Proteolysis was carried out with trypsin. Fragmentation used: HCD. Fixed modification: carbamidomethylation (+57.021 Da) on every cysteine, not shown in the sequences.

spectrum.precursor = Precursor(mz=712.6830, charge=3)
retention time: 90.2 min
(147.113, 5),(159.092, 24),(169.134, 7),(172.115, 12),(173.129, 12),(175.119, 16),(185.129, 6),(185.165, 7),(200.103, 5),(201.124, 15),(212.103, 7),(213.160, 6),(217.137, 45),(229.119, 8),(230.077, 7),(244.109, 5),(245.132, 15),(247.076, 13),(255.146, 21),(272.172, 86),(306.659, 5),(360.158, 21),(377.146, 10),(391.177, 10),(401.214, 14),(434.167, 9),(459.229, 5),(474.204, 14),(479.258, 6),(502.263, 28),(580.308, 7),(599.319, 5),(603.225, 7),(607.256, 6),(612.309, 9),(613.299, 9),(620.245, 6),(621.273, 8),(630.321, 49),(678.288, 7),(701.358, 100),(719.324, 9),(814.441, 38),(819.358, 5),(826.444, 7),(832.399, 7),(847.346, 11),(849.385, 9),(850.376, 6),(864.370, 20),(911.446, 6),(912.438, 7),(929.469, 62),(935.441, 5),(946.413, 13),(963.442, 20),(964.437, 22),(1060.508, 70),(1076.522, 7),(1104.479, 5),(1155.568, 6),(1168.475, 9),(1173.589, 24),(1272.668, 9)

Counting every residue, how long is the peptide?
Length: 18 residues.

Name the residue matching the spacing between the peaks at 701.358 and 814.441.
The peaks are 113.083 apart, matching leucine or isoleucine (L/I) with residue mass 113.084.

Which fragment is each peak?
imm. W at 159.092, y(1)+ at 175.119, internal-IA at 185.129, internal-VI-CO at 185.165, internal-AQ at 200.103, internal-DI-CO at 201.124, internal-VI at 213.160, a(2)+ at 217.137, internal-DI at 229.119, internal-ND at 230.077, internal-GW at 244.109, b(2)+ at 245.132, internal-MD at 247.076, y(2)-NH3+ at 255.146, y(2)+ at 272.172, y(5)-H2O++ at 306.659, internal-IMD at 360.158, internal-NDF at 377.146, internal-FGW at 391.177, y(3)+ at 401.214, internal-NDFG at 434.167, internal-VIMD at 459.229, b(4)+ at 474.204, y(4)+ at 502.263, y(5)-H2O+ at 612.309, y(5)-NH3+ at 613.299, b(5)+ at 621.273, y(5)+ at 630.321, b(6)+ at 678.288, y(6)+ at 701.358, y(7)+ at 814.441, b(7)-NH3+ at 847.346, b(7)+ at 864.370, y(8)-NH3+ at 912.438, y(8)+ at 929.469, a(8)+ at 935.441, b(8)-NH3+ at 946.413, b(8)+ at 963.442, b(8)+ isotope at 964.437, y(9)+ at 1060.508, b(9)+ at 1076.522, y(10)+ at 1173.589, y(11)+ at 1272.668

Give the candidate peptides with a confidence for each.
MINDFGWVIMDIAQTEPR
Confidence: secure

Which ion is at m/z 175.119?
The ion at m/z 175.119 is y(1)+, corresponding to the last residue (R), charge 1+.

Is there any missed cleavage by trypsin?
None.